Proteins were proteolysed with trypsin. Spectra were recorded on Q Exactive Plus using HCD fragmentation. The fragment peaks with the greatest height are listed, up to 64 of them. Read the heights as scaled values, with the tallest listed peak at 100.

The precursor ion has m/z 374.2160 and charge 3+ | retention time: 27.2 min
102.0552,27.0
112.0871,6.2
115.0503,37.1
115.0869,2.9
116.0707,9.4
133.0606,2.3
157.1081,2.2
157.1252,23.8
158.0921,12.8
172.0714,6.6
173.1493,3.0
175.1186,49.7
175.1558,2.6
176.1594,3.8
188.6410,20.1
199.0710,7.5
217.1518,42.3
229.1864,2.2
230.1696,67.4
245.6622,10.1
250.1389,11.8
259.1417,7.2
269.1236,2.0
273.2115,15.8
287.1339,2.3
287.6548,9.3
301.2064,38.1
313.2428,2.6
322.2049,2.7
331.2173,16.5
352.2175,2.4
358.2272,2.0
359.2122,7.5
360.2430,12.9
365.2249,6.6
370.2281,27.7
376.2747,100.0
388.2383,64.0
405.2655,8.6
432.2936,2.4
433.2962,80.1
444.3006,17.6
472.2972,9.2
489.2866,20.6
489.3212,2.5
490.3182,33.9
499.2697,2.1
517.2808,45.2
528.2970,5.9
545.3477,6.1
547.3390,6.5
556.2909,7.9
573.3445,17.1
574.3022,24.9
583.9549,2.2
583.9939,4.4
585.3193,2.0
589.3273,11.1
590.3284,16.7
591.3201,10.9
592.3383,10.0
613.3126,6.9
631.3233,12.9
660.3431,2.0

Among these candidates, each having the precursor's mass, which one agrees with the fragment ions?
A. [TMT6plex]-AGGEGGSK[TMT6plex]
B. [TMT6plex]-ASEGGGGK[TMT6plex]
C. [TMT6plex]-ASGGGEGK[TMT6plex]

B; [TMT6plex]-ASEGGGGK[TMT6plex]. b and y ions matched in the spectrum: 4 for A, 12 for B and 6 for C.

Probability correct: 99%
Ions assigned: 376.27 is y1; 188.64 is y1 2+; 433.30 is y2; 217.15 is y2 2+; 490.32 is y3; 245.66 is y3 2+; 547.34 is y4; 301.21 is b1; 388.24 is b2; 517.28 is b3; 574.30 is b4; 631.32 is b5; 370.23 is b2-H2O; 499.27 is b3-H2O; 556.29 is b4-H2O; 613.31 is b5-H2O; 273.21 is a1; 360.24 is a2; 489.29 is a3; 115.05 is internal GG; 172.07 is internal GGG; 102.06 is imm E; 230.17 is intact tag